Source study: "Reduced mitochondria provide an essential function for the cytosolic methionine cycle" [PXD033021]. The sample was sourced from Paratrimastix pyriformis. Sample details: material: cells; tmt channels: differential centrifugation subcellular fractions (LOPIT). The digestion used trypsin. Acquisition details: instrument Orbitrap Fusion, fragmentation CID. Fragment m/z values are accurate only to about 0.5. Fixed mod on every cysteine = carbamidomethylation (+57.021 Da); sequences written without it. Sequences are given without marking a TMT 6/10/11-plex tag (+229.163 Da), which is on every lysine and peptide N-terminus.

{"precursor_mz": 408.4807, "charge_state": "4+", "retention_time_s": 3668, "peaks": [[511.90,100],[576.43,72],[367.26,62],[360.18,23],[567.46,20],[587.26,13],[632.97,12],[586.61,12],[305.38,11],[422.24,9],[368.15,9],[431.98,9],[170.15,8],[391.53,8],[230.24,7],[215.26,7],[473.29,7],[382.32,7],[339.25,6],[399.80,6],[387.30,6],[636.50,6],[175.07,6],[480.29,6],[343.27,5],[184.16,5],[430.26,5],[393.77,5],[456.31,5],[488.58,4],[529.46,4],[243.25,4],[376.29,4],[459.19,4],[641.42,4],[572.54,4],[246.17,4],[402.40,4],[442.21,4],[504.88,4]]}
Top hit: HLEYRPFVNAR
Confidence: confident, 99%
Lower-ranked matches: n/a
Mods: only the fixed ones
Calculated monoisotopic mass: 1629.8942 Da
Precursor mass error: -0.3 ppm
Matched intensity: 72%
Taxon: Paratrimastix pyriformis
Observed mass: 1629.894 Da
Fragment matches: y8(2+) 511.90, y9(2+) 576.43, b1 367.26, y3 360.18, y9-H2O(2+) 567.46, b7(2+) 587.26, y10(2+) 632.97, b3(2+) 305.38, b1+i 368.15, a1 339.25, b8(2+) 636.50, y1 175.07, b2 480.29, y7(2+) 430.26, y4 459.19, y2 246.17